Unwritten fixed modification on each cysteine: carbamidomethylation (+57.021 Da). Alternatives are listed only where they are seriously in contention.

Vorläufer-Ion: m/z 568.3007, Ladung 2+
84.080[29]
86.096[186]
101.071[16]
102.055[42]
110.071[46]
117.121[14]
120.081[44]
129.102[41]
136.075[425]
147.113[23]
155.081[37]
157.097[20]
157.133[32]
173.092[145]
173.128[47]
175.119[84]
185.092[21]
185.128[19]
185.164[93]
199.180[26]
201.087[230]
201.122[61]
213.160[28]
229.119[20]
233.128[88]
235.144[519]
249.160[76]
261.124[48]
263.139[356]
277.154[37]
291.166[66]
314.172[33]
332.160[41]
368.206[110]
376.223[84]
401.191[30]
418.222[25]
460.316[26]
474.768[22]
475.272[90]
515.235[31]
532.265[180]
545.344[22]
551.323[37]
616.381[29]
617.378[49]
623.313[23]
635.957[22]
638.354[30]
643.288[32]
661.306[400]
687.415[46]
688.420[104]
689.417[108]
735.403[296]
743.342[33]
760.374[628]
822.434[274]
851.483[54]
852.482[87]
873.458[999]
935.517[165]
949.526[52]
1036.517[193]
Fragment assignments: 175.119 y1+; 418.222 y3+; 532.265 y4+; 661.306 y5+; 760.374 y6+; 873.458 y7+; 1036.517 y8+; 263.139 b2+; 376.223 b3+; 401.191 y3-NH3+; 515.235 y4-NH3+; 643.288 y5-H2O+; 743.342 y6-NH3+; 235.144 a2+; 185.164 LV-CO internal; 201.122 VE-CO internal; 213.160 LV internal; 229.119 VE internal; 249.160 YL-CO internal; 277.154 YL internal; 86.096 Imm-L/I; 102.055 Imm-E; 136.075 Imm-Y
Rank 1: VYLVENGWR
Probability: 99%
Other candidates: none close
Modifications: none
Chemical formula: C53H78N14O14
Precursor mass error: +4.1 ppm
Bond coverage: 7 of 8
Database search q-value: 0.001
Protein's organism: Toxoplasma gondii
Precursor neutral mass: 1134.587 Da
Stretches of unproven order: G7-W8

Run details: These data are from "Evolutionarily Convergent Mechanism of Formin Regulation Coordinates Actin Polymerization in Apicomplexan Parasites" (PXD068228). In terms of species, the sample is from Toxoplasma gondii ME49. Bead-bound proteins boiled in reducing buffer, partly separated on 12% Bis-Tris gel, Coomassie-stained, excised, reduced, alkylated, trypsin-digested in gel; 2 h C18 nanoLC on Orbitrap Eclipse, data-dependent HCD MS2. Sample conditions: strain: ME49; extract: in-gel tryptic digest. The enzyme used for digestion was trypsin. Analysis was carried out on Orbitrap Eclipse.